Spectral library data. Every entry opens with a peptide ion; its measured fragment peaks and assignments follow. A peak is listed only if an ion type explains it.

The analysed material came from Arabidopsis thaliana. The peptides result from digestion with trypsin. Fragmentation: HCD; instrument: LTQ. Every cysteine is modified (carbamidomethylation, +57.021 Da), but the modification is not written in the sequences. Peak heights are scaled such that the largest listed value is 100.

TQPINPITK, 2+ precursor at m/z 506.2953
101.071	21	imm. Q
129.102	74	y1-H2O
130.086	26	y1-NH3
147.113	48	y1
212.103	17	b2-H2O
230.113	75	b2
391.741	29	y7(2+)
458.296	32	y4
572.339	20	y5
782.477	100	y7
Reliability: high, 98%

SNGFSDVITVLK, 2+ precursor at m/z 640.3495
120.081	100	imm. F
129.102	36	y1-H2O
130.086	11	y1-NH3
147.113	24	y1
185.055	11	b2-NH3
202.082	33	b2
259.104	18	b3
260.196	12	y2
460.312	13	y4
573.397	9	y5
874.520	29	y8
1078.617	10	y10
Reliability: high, 99%

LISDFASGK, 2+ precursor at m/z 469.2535
120.081	35	imm. F
129.102	41	y1-H2O
130.086	22	y1-NH3
147.112	36	y1
187.107	13	y2-NH3
199.180	100	a2
204.134	8	y2
227.175	23	b2
291.166	17	y3
350.133	6	internal SDF
362.207	7	y4
509.271	9	y5
711.331	43	y7
824.414	6	y8
Reliability: high, 99%